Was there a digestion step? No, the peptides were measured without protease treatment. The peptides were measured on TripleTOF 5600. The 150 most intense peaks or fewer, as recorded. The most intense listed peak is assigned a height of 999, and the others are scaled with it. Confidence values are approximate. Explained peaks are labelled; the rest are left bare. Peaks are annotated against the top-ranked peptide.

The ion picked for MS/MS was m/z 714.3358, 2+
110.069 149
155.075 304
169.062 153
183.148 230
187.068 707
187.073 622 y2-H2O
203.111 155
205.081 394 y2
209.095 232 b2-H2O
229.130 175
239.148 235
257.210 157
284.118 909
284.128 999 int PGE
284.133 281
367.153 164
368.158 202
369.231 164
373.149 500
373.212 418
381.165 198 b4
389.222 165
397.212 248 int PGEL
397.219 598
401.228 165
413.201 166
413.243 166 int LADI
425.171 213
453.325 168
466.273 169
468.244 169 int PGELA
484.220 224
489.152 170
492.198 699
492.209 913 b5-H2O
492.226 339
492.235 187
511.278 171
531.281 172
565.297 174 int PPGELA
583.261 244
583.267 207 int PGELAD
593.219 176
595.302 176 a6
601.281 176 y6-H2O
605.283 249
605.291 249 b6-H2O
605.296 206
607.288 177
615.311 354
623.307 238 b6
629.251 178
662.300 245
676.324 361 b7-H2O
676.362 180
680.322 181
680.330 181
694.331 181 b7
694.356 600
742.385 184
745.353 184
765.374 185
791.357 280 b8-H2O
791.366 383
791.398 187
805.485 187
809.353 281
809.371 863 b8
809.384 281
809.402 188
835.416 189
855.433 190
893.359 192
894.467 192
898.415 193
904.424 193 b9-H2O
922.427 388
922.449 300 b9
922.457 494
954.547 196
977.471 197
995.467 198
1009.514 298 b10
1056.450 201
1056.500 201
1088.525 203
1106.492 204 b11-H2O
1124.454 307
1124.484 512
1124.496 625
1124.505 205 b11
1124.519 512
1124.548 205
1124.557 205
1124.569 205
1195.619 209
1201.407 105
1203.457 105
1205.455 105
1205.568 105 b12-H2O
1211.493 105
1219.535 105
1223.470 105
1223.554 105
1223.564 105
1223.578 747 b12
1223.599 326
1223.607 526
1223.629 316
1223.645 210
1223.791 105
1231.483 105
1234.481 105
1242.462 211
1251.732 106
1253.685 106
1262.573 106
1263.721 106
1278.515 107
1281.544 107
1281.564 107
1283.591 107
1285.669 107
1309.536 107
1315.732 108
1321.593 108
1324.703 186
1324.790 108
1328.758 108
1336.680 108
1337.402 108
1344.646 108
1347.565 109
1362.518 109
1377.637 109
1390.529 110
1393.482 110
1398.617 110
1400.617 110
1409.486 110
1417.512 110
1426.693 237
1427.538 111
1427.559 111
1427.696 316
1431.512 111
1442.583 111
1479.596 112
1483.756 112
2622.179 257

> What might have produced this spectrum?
{"EPPGELADISDVEG": "99%"}

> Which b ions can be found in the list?
b4, b6, b7, b8, b9, b10, b11 and b12.